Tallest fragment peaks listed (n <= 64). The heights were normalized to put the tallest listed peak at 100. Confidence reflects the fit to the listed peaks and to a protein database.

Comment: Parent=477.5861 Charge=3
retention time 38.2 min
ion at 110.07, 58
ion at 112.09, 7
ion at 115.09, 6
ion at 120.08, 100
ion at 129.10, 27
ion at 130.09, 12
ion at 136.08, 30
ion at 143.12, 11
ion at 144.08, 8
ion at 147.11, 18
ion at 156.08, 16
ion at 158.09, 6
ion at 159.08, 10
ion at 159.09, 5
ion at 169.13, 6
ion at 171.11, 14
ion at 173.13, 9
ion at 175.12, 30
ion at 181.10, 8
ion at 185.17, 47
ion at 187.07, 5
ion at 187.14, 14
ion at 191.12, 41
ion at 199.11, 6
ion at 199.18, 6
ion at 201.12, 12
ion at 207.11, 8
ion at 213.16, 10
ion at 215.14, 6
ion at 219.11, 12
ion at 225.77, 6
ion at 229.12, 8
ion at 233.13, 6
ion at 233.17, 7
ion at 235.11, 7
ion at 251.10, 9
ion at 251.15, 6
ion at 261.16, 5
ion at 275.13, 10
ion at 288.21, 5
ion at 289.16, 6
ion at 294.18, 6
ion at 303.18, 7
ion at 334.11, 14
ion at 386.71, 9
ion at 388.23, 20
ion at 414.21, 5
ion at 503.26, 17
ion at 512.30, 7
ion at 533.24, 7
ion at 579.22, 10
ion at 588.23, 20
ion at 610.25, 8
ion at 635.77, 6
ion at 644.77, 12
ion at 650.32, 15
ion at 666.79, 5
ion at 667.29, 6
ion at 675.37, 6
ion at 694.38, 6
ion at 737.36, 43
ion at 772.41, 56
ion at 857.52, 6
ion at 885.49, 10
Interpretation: VLDAM[+15.9949]LPYHLSR
Est. probability: 0.70
Competing matches: VLDAM[+15.9949]LPYHISR [0.30]
Neutral mass: 1429.736 Da
Matched peaks under the best match:
immonium H 110.07
immonium R-NH3 112.09
immonium Y 136.08
y1-NH3 158.09
y1 175.12
a2 185.17
b2 213.16
internal DAM[+15.9949] 334.11
y6++ 386.71
y4 512.30
y5 675.37
y6 772.41
y7 885.49
Probably mixed in: AFSFDVGGR/2 at m/z 478.23, with b2 219.11, y3 289.16, y4 388.23, y5 503.26, y6 650.32, y7 737.36

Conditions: Proteolysis: trypsin. Fragmentation method: HCD.